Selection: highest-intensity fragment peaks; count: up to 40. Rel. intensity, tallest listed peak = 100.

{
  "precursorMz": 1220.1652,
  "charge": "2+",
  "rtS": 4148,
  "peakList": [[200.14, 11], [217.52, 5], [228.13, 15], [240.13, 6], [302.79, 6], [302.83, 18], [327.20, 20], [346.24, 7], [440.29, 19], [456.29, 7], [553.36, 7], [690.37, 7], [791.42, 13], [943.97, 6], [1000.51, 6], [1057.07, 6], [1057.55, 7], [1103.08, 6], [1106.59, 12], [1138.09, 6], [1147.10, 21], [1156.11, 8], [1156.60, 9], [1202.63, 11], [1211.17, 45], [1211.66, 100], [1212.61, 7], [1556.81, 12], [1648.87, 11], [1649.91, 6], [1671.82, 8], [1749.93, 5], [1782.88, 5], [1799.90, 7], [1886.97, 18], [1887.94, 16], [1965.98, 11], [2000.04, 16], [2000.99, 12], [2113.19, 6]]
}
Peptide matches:
1. QVVILSQDSFYRVLTSEQKAK [confident, 99%]
Modified residues: none | Mass error: -0.4 ppm | Intensity explained: 79% | Backbone bonds with an ion: 13 of 20 | Observed mass: 2438.316 Da
Explained peaks: 200.14 a2, 228.13 b2, 327.20 b3, 346.24 y3, 440.29 b4, 456.29 y4-18, 553.36 b5, 690.37 y6, 791.42 y7, 943.97 y16^2, 1000.51 y17^2, 1057.07 y18^2, 1103.08 b19-17^2, 1106.59 y19^2, 1138.09 b20-18^2, 1147.10 b20^2, 1156.11 y20^2, 1211.17 precursor-18^2, 1211.66 precursor-17^2, 1556.81 y13, 1648.87 b14, 1671.82 y14, 1749.93 b15, 1782.88 y15-17, 1799.90 y15, 1886.97 y16, 1965.98 b17, 2000.04 y17

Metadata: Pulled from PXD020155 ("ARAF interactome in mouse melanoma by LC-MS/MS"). Sampled organism(s): Mus musculus. NP40 lysis; anti-ARAF immunoprecipitation with protein-A magnetic beads; on-bead trypsin/LysC digestion; C18 StageTip desalting; nanoLC on a 50 cm C18 column; Q Exactive HF-X, data-dependent top-20 HCD, label-free. Sample conditions: strain: NRAS-mutated mouse melanoma cells; material: cultured melanoma cells; medium: HAM F-12 with 10% fetal bovine serum; extract: anti-ARAF immunoprecipitation, on-bead tryptic digest. Digest: trypsin. Recorded with HCD fragmentation (instrument: Q Exactive HF-X).